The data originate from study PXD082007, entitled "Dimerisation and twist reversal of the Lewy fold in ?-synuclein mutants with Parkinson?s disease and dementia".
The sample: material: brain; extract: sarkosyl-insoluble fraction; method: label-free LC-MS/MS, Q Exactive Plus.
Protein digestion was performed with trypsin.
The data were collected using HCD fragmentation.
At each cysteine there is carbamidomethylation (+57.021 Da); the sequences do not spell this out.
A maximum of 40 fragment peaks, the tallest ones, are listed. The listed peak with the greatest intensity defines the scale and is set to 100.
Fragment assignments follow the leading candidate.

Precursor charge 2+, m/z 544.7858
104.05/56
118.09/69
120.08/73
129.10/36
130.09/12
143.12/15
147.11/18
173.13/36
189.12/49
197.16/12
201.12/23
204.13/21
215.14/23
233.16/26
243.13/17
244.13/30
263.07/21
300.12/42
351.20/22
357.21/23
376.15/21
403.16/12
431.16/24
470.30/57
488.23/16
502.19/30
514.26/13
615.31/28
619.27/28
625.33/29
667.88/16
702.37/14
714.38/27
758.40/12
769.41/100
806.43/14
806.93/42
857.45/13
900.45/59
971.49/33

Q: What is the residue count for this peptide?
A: The peptide is 10 residues long.

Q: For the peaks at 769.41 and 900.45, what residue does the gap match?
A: For a gap of 131.04, the match is methionine (M), with residue mass 131.04.

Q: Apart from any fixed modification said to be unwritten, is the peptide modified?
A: No.

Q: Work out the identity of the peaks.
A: 118.09 -> y1 +V | 189.12 -> y2 +A | 619.27 -> y6 | 244.13 -> b2 +KD | 357.21 -> b3 +L | 470.30 -> b4 +L | 769.41 -> b7 +PSD | 900.45 -> b8 +M | 971.49 -> b9 +A | 300.12 -> int PSD | 431.16 -> int PSDM | 502.19 -> int PSDMA | 104.05 -> imm(M)

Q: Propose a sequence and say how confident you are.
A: KDLLPSDMAV
Match confidence: 99%

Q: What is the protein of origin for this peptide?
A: Plectin (PLEC, Q15149), residues 3183 to 3192.

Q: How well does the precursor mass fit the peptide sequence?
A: Against the calculated m/z of 544.7864, the error is -1.2 ppm.